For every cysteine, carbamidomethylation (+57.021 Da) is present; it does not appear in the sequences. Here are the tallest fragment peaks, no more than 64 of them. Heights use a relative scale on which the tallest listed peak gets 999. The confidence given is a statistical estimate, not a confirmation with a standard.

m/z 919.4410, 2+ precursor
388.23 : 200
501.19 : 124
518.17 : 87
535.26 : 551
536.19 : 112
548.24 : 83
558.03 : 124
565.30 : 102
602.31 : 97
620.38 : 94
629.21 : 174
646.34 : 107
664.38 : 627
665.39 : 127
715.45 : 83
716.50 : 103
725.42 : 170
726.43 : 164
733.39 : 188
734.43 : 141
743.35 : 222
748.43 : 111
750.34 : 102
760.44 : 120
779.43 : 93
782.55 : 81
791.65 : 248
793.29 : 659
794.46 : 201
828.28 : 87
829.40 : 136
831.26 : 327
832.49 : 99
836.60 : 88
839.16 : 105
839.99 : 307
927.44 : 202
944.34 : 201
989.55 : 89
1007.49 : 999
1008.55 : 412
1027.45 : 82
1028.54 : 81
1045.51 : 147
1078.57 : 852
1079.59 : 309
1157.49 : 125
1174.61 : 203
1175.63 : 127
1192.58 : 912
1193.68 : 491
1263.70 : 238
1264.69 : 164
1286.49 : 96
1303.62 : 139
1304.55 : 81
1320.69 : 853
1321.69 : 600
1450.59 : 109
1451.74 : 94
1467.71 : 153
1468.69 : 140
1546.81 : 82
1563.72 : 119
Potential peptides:
- AANNM[+15.9949]GANAITEEFLQK (0.50)
- AANNM[+15.9949]GANALTEEFLQK (0.50)
Leucine and isoleucine cannot be told apart here.
Measured neutral mass: 1836.867 Da
Fragment matches (best match):
388.23 : 200 y3
501.19 : 124 b5-NH3
518.17 : 87 b5
535.26 : 551 y4
536.19 : 112 y4 isotope
548.24 : 83 unknown
558.03 : 124 unknown
565.30 : 102 unknown
602.31 : 97 unknown
620.38 : 94 unknown
629.21 : 174 b7-NH3
646.34 : 107 y5-H2O or b7
664.38 : 627 y5
665.39 : 127 y5 isotope
715.45 : 83 unknown
716.50 : 103 unknown
725.42 : 170 unknown
726.43 : 164 unknown
733.39 : 188 unknown
734.43 : 141 unknown
743.35 : 222 unknown
748.43 : 111 unknown
750.34 : 102 unknown
760.44 : 120 unknown
779.43 : 93 unknown
782.55 : 81 unknown
791.65 : 248 unknown
793.29 : 659 y6
794.46 : 201 y6 isotope
828.28 : 87 unknown
829.40 : 136 unknown
831.26 : 327 b9
832.49 : 99 unknown
836.60 : 88 unknown
839.16 : 105 unknown
839.99 : 307 unknown
927.44 : 202 b10-NH3
944.34 : 201 b10
989.55 : 89 unknown
1007.49 : 999 y8
1008.55 : 412 y8 isotope
1027.45 : 82 b11-H2O
1028.54 : 81 unknown
1045.51 : 147 b11
1078.57 : 852 y9
1079.59 : 309 y9 isotope
1157.49 : 125 b12-NH3
1174.61 : 203 y10-H2O or b12
1175.63 : 127 unknown
1192.58 : 912 y10
1193.68 : 491 y10 isotope
1263.70 : 238 y11
1264.69 : 164 y11 isotope
1286.49 : 96 b13-NH3
1303.62 : 139 b13 or y12-NH3
1304.55 : 81 unknown
1320.69 : 853 y12
1321.69 : 600 y12 isotope
1450.59 : 109 b14
1451.74 : 94 b14 isotope
1467.71 : 153 y13
1468.69 : 140 y13 isotope
1546.81 : 82 unknown
1563.72 : 119 b15

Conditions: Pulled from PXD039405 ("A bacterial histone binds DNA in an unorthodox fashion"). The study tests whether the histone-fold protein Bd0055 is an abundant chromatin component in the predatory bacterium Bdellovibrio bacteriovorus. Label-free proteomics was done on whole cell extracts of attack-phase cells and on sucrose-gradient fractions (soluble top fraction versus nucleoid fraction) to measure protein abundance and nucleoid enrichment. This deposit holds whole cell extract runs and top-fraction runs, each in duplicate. Digest: trypsin. The peptide ions were fragmented by CID. Fragment m/z values are accurate only to about 0.5.